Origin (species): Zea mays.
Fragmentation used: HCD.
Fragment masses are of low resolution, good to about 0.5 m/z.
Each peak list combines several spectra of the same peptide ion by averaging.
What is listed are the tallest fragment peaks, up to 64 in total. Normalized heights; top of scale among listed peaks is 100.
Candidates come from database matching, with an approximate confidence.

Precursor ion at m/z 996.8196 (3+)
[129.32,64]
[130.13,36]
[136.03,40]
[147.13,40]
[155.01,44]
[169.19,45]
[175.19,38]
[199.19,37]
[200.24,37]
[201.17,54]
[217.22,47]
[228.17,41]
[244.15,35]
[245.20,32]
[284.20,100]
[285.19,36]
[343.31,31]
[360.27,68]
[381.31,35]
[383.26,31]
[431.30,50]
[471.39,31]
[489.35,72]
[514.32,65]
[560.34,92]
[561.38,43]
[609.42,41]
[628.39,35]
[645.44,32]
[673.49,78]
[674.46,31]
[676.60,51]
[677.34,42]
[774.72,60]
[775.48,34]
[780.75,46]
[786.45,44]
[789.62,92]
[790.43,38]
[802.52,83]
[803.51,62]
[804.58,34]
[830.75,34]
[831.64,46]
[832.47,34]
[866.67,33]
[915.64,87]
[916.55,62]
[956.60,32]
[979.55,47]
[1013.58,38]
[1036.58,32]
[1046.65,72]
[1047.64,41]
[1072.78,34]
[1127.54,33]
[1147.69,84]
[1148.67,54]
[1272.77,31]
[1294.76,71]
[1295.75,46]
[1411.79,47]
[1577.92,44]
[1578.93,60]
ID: LMN[Deamidated]GNNTGPINLGNPGEFTMLELAENVK
Match confidence: likely, 80%
Lower-ranked matches: LMNGNN[Deamidated]TGPINLGNPGEFTMLELAENVK [unlikely, 10%]; LMNGN[Deamidated]NTGPINLGNPGEFTMLELAENVK [unlikely, 5%]
These differ only in where the modification sits.
Peak annotations (first sequence):
| m/z | ion |
|---|---|
| 789.62 | y14(2+) |
| 560.34 | y5 |
| 915.64 | y8 |
| 1147.69 | y10 |
| 802.52 | y7 |
| 673.49 | y6 |
| 489.35 | y4 |
| 1046.65 | y9 |
| 1294.76 | y11 |
| 360.27 | y3 or b3 |
| 916.55 | y8 13C |
| 1148.67 | y10 13C |
| 1411.79 | b14 |
| 217.22 | a2 |
| 1295.75 | y11 13C |
| 1577.92 | y14 |
| 561.38 | y5 13C |
| 1047.64 | y9 13C |
| 147.13 | y1 |
| 1013.58 | b10 |
| 1127.54 | b11 |
| 645.44 | b6 |
| 674.46 | y6 13C |